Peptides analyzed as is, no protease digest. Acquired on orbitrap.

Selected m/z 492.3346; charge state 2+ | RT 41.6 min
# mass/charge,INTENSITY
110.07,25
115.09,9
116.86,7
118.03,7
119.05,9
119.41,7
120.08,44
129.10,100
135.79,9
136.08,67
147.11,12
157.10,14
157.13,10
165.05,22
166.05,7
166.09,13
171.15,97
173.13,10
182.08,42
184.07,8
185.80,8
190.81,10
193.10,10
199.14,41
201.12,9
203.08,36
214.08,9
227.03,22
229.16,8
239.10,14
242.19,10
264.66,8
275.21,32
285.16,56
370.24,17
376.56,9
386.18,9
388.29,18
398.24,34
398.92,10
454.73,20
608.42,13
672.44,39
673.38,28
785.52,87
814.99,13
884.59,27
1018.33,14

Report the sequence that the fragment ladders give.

The uncharged mass of the precursor at m/z 492.3346 (2+) is 982.655 Da.

For the y series, read from the C-terminus and start from water plus a proton (19.018):
y1 147.11: +128.09 = K
y2 275.21: +128.10 = K
y3 388.29: +113.08 = L/I
y? 672.44: +284.15 = a gap, perhaps Q + R
y? 785.52: +113.08 = L/I
y? 884.59: +99.07 = V
From the end of the y ladder to the whole peptide (MH+): 99.07 = V

Sequence with mass gaps: VVL(284.15 Da)LKK. Any L could be I.

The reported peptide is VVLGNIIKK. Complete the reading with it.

284.15: GNI, 284.148 by calculation
Peptide mass: 982.654 Da (calculated).

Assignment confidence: 99%
Annotation: 129.10: y1-H2O, 147.11: y1, 171.15: a2, 199.14: b2, 275.21: y2, 285.16: int(LGN), 388.29: y3, 398.24: int(LGNI), 672.44: y6, 785.52: y7, 884.59: y8